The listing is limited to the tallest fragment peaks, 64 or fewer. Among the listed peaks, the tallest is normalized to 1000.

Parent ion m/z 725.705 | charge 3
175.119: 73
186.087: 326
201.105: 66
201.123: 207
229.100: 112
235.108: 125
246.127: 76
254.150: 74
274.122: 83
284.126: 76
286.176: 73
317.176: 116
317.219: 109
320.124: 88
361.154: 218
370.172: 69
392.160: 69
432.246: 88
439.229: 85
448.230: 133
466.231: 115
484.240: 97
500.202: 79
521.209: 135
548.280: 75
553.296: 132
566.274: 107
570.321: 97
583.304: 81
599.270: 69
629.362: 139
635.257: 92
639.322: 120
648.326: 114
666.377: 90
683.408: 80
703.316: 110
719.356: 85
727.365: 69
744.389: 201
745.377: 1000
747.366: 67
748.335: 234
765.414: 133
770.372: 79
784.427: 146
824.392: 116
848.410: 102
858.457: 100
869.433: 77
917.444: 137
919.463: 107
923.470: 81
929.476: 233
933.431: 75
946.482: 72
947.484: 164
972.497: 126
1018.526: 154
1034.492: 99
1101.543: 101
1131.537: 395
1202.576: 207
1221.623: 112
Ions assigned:
y3 +AVK	317.219
y4 +N(deam)	432.246
y6 +SE	648.326
y7 +P	745.377
y8 +L	858.457
y9 +N	972.497
y10 +E	1101.543
b2 +AN	186.087
b6	570.321
b7 +L	683.408
y7-18	727.365
b5-18	439.229
b6-17	553.296
b7-17	666.377
internal TAL	286.176
internal PSEN(deam)A	500.202
internal PMYE	521.209
internal PSEN(deam)AV	599.270
internal PMYENL	748.335
Putative peptide: ANVTALLPMYENLPSEN(deam)AVK (high, 98%)
Modified residues: deamidation on N17
Molecular formula: C96H155N23O32S
Backbone bonds with an ion: 10 of 19
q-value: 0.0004
Order not fixed by the main ion series: A1-N2, V3-L6, P8-Y10, S15-E16, A18-K20

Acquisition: The study traces how sperm conjugation evolved across arthropods and uses comparative proteomics of spermatostyles (sperm conjugate structures) from true bugs to test for molecular convergence with beetles. Spermatostyles pooled from several males were prepared in two replicate samples per species, each split into four gel slices. Experimental condition: organism: Cuerna striata; material: spermatostyles (pooled from several males); extract: SDS-PAGE gel slice, in-gel tryptic digest; fraction: gel slice 3. The proteins had been digested by trypsin. Spectra were acquired on Orbitrap Fusion Lumos.